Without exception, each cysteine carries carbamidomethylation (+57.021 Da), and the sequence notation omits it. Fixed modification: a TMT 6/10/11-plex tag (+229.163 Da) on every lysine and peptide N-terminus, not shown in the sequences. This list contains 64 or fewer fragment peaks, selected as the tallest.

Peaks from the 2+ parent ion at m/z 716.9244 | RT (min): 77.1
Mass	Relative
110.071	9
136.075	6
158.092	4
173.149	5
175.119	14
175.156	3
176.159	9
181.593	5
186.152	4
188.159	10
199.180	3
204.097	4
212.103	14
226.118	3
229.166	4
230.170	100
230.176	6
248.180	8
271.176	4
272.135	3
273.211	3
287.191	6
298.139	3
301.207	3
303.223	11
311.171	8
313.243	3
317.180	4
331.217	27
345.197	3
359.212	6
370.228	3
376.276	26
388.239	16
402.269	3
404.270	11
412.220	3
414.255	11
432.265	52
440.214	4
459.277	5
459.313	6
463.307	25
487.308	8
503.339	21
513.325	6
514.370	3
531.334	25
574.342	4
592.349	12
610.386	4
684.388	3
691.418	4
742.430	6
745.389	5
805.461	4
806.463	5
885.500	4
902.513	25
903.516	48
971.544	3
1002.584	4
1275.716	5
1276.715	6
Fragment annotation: intact tag (230.17), b2 (432.27), b1 (331.22), y1 (376.28), b3 (531.33), y6 (902.51), y2 (463.31), a3 (503.34), internal-PN (212.10), y3 (592.35), b2-H2O (414.26), a2 (404.27), a1 (303.22), internal-VPN (311.17), b5 (742.43), b3-H2O (513.33), internal-PNVE (440.21), y4 (691.42), y3-H2O (574.34), y5 (805.46), internal-TVPN (412.22)
ID: TTVPNVESK - 99%
PTMs: only the fixed ones
Monoisotopic mass: 1431.8339 Da
Matched intensity: 60%
Backbone bonds with an ion: 8 of 8
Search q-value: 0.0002
Observed mass: 1431.834 Da
Order not shown by the fragments: none

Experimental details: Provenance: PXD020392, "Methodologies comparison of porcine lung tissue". The sample was prepared from Sus scrofa domesticus. Sample details: material: lung tissue; tmt mix: control and hydrogen sulfide inhalation lung samples; fraction: fraction 4. The peptides result from digestion with trypsin. The instrument in this experiment was Orbitrap Fusion Lumos; ions were fragmented by HCD.